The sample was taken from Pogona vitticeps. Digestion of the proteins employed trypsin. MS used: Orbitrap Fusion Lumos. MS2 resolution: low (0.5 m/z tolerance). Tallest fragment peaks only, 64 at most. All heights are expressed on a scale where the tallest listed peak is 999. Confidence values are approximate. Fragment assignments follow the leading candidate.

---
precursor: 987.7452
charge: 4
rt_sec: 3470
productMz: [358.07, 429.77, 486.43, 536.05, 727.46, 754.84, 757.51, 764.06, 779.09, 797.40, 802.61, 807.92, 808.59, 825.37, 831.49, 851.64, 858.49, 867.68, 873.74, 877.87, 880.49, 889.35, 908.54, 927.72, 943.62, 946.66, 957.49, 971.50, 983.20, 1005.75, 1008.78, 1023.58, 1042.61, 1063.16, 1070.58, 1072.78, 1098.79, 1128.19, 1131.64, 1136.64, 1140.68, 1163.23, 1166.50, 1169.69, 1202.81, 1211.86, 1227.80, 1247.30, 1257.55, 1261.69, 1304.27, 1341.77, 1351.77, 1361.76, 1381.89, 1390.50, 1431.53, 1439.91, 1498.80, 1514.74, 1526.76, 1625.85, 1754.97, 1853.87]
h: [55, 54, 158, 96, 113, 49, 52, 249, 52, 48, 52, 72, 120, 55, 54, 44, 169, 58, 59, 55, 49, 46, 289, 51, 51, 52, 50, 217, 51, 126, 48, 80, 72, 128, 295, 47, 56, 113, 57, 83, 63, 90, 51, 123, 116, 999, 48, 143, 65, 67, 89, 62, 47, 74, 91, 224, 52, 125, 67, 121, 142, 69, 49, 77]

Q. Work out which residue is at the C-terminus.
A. K (lysine).

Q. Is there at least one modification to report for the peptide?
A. Yes. Modification(s): carbamidomethylation on C4 and carbamidomethylation on C23.

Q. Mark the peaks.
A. 908.54 y8 | 1023.58 y9 +D | 1136.64 y10 +L | 1351.77 y12 +SK | 1625.85 y14 +C[+57.0215]N | 1754.97 y15 +E | 877.87 y15^2+ | 1853.87 y16 +V | 1005.75 y18^2+ +GV | 1063.16 y19^2+ +D | 1163.23 y21^2+ +AE | 1211.86 y22^2+ +P | 1247.30 y23^2+ +A | 1304.27 y24^2+ +N | 1361.76 y25^2+ +D | 1390.50 y26^2+ +G | 1439.91 y27^2+ +V | 727.46 b6 | 858.49 b7 +M | 429.77 b7^2+ | 971.50 b8 +L | 486.43 b8^2+ | 1070.58 b9 +V | 536.05 b9^2+ | 1169.69 b10 +V | 1341.77 b12 +GD | 1526.76 b14 +NA | 764.06 b14^2+ | 1202.81 y22-H2O^2+ | 943.62 a8 | 1042.61 a9 | 1498.80 a14

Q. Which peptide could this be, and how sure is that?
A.
  TLRC[+57.0215]PVMLVVGDNAPAEDGVVEC[+57.0215]NSKLDPTTTTFLK (99%)

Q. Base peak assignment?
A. m/z 1211.86 is labelled y22^2+, which refers to the last 22 residues (PAEDGVVECNSKLDPTTTTFLK), charge 2+.

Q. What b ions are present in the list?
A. b6, b7, b8, b9, b10, b12 and b14.